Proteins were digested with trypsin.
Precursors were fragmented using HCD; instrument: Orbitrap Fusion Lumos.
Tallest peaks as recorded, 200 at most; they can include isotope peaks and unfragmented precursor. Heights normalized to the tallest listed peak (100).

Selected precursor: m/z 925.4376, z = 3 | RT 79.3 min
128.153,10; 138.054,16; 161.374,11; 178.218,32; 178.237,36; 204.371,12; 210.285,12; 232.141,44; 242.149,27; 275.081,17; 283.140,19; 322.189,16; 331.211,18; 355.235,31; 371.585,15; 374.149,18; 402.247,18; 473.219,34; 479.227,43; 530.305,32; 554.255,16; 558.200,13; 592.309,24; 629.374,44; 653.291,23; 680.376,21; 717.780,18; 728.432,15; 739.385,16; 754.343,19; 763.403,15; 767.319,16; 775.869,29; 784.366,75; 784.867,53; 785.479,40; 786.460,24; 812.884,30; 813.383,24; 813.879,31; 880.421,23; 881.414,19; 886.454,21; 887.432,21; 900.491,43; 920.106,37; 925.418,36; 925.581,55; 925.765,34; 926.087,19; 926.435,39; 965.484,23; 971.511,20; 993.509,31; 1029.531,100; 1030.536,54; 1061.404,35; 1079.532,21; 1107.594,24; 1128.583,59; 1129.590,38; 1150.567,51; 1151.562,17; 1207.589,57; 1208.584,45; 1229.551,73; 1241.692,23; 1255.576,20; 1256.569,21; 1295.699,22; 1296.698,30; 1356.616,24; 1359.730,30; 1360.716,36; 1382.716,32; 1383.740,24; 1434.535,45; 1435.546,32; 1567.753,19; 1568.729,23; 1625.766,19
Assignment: GGC(cam)VVNDDSSQEADVLVEDGVVQAVGR
Chance of being right: 99%
Formula: C112H184N34O46S; Matched intensity: 22%; Precursor neutral mass: 2773.291 Da
Peak identities: 232.141 y2+, 275.081 b3+, 331.211 y3+, 374.149 b4+, 402.247 y4+, 473.219 b5+, 530.305 y5+, 629.374 y6+, 728.432 y7+, 900.491 y9+, 1029.531 y10+, 1030.536 y10+ isotope, 1241.692 y12+, 1434.535 b14+, 1435.546 b14+ isotope